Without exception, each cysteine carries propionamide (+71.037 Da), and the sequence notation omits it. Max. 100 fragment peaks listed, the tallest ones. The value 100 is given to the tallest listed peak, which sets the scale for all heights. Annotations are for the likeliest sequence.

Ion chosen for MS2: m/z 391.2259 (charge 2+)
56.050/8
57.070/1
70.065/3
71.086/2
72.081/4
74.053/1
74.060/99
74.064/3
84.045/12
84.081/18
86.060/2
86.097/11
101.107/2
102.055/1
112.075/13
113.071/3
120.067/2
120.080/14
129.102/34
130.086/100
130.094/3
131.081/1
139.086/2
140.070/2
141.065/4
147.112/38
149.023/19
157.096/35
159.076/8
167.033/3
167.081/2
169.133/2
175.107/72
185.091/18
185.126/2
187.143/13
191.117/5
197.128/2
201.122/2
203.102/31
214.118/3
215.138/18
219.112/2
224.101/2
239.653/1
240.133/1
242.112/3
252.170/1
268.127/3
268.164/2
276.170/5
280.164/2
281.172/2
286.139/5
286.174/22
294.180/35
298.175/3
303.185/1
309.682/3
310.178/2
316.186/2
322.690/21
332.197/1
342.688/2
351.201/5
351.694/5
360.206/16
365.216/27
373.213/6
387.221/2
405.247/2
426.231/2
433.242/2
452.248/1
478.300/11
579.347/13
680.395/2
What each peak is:
mz,ion
74.060,a1
84.081,imm(K-NH3)
86.097,imm(L/I)
101.107,imm(K)
120.080,imm(F)
129.102,y1-H2O
130.086,y1-NH3
147.112,y1
175.107,a2
185.091,b2-H2O
185.126,internal LA
187.143,internal TL-CO
191.117,internal AF-CO
197.128,internal TL-H2O
203.102,b2
215.138,internal TL
219.112,internal AF
239.653,y4²⁺
268.164,internal TLA-H2O
276.170,y2-H2O
281.172,y5-H2O²⁺
286.139,b3-H2O
286.174,internal TLA
294.180,y2
298.175,internal TTL-H2O
316.186,internal TTL
332.197,internal LAF
365.216,y3
387.221,internal TTLA
433.242,internal TLAF
478.300,y4
579.347,y5
680.395,y6
Rank 1: TTTLAFK
Confidence: very strong, 99%
PTMs: none
Molecular formula: C36H60N8O11
Precursor mass error: -1.2 ppm
Bond coverage: 6 of 6
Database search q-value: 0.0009
Precursor neutral mass: 780.437 Da
Order not shown by the fragments: none

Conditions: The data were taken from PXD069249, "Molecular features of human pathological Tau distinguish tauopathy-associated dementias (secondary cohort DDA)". Derived from Homo sapiens. Sample details: material: brain tissue, Brodmann area 39; extract: sarkosyl-insoluble fraction; clinical group: corticobasal degeneration. The peptides result from digestion with trypsin. Acquisition details: instrument Q Exactive HF, fragmentation HCD.